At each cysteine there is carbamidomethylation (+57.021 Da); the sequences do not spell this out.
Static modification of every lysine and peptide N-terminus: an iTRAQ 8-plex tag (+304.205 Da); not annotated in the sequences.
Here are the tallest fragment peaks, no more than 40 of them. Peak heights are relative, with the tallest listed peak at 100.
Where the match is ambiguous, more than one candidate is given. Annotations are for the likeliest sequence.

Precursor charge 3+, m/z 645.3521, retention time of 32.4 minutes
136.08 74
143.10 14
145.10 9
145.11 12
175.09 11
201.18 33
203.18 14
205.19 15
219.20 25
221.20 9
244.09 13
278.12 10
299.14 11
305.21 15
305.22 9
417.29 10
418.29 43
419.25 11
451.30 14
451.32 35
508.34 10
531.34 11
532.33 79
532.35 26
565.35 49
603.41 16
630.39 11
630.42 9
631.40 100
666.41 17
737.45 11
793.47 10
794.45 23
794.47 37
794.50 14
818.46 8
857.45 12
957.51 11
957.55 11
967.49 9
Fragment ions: y1 at 451.32; b1 at 418.29; b6 at 967.49; b5-H2O at 818.46
Candidates:
#1 ISETTMLQSGMK - medium

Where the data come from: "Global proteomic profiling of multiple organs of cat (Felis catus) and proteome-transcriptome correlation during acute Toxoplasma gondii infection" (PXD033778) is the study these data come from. Organism(s): Felis catus. Sample details: time: 7 days post-infection. The digest was prepared with trypsin. Measurements were performed with TripleTOF 5600 as the instrument.